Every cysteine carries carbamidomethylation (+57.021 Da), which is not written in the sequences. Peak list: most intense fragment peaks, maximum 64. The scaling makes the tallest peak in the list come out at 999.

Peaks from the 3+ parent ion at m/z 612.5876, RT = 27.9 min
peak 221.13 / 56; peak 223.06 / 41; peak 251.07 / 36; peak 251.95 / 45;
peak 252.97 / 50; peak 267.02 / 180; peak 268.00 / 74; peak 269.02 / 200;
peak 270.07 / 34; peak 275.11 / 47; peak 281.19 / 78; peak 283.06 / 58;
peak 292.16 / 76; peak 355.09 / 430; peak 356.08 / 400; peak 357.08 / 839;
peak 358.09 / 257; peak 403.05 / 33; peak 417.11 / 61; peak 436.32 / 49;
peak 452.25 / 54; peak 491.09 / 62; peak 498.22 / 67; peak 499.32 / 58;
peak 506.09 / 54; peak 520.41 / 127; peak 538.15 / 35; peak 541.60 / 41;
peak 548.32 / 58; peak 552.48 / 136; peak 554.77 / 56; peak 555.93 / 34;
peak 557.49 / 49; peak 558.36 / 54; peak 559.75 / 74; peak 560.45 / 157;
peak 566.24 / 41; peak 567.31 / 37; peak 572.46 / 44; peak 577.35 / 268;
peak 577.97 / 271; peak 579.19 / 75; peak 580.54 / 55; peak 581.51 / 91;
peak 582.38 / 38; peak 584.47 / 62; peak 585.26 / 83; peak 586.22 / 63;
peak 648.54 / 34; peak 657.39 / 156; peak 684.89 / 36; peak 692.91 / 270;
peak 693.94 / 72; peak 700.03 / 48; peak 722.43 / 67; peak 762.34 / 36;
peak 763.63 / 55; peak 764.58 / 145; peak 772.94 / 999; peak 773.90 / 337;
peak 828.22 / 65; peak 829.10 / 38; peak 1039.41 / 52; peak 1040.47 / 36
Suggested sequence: YQCACNPGYHSTPDR(+10)
Probability: 99%
PTMs: a heavy SILAC label on R15
Calculated monoisotopic mass: 1834.7391 Da
Matched intensity: 32%
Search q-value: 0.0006
Protein match: Fibrillin-1 (FBN1, P35555)
Location: 1178-1192
Taxon: Homo sapiens
Precursor neutral mass: 1834.741 Da
Explained peaks: {"275.11": "b2-NH3+", "292.16": "b2+", "452.25": "b3+", "498.22": "y4+", "520.41": "y9++", "552.48": "y14-H2O+++", "577.35": "y10++", "585.26": "y5+", "657.39": "y11++", "692.91": "y12++", "722.43": "y6+", "772.94": "y13++", "1039.41": "y9+", "1040.47": "y9+ iso1"}

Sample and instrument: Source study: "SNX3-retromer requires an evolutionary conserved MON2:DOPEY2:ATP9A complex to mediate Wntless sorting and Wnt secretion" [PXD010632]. Sampled organism(s): Homo sapiens. Recorded for this sample: strain: RPE-1; material: cell lysate; extract: GFP nanotrap immunoprecipitation; silac channels: GFP (light), GFP-SNX3 (medium), GFP-SNX12 (heavy). Cleaved with trypsin. Mass spectrometer LTQ Orbitrap Velos, fragmentation CID. The fragment scans are low resolution (about ±0.5 m/z).